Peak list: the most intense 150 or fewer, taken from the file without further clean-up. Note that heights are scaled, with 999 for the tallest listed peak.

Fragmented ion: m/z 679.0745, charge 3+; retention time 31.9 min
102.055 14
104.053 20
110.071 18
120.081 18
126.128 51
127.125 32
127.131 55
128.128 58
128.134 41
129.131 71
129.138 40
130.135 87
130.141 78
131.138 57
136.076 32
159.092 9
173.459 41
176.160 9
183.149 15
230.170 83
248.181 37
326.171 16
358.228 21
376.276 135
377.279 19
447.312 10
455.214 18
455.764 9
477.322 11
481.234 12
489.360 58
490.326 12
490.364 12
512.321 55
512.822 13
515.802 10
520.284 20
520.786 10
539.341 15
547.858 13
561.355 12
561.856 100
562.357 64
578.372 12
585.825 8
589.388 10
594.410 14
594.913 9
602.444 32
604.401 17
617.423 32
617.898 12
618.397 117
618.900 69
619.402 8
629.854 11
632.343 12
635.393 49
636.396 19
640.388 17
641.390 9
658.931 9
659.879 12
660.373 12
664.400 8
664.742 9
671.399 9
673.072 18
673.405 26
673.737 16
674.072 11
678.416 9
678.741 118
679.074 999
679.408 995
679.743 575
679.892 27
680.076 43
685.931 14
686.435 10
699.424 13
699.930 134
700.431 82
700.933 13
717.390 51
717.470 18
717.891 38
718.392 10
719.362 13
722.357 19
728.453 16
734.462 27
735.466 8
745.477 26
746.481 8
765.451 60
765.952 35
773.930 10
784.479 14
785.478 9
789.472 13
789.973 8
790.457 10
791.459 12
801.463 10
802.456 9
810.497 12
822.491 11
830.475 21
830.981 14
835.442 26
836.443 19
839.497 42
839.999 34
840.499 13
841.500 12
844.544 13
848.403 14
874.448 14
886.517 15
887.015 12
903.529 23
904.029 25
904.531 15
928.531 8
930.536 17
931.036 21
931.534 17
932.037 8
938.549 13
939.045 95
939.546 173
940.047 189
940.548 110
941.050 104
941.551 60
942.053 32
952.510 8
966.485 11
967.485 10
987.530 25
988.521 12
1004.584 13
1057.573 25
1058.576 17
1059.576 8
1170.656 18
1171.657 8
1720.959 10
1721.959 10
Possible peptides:
- (tmt)-QTMEELK(tmt)DLLK(tmt)	near certain, 99%
Molecular formula: C82[13C]12H162N17[15N]3O26S
Calculated monoisotopic mass: 2034.2003 Da
Mass error: +0.6 ppm
Species: Homo sapiens
Matched peaks:
376.28 → y1
489.36 → y2
602.44 → y3
717.47 → y4
594.41 → y6^2
658.93 → y7^2
839.50 → y10^2
358.23 → b1
719.36 → b4
848.40 → b5
659.88 → b7^2
717.39 → b8^2
773.93 → b9^2
830.48 → b10^2
673.07 → precursor-18^3
673.41 → precursor-17^3
679.07 → precursor^3
102.06 → Imm-E
104.05 → Imm-M
230.17 → intact tag
126.13 → reporter ion
127.13 → reporter ion
127.13 → reporter ion
128.13 → reporter ion
128.13 → reporter ion
129.13 → reporter ion
129.14 → reporter ion
130.14 → reporter ion
130.14 → reporter ion
131.14 → reporter ion
377.28 → y1 13C
490.36 → y2 13C
594.91 → y6^2 13C
673.74 → precursor-17^3 13C
674.07 → precursor-17^3 13C2
679.41 → precursor^3 13C
679.74 → precursor^3 13C2
680.08 → precursor^3 13C3
717.89 → b8^2 13C
718.39 → b8^2 13C2
830.98 → b10^2 13C
840.00 → y10^2 13C
840.50 → y10^2 13C2

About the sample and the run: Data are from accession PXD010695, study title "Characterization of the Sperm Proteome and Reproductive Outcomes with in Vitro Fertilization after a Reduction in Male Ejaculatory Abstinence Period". Sample origin: Homo sapiens. Experimental condition: material: sperm from semen; clinical group: normal. The digesting enzyme was trypsin. Recorded with HCD fragmentation (instrument: Orbitrap Fusion).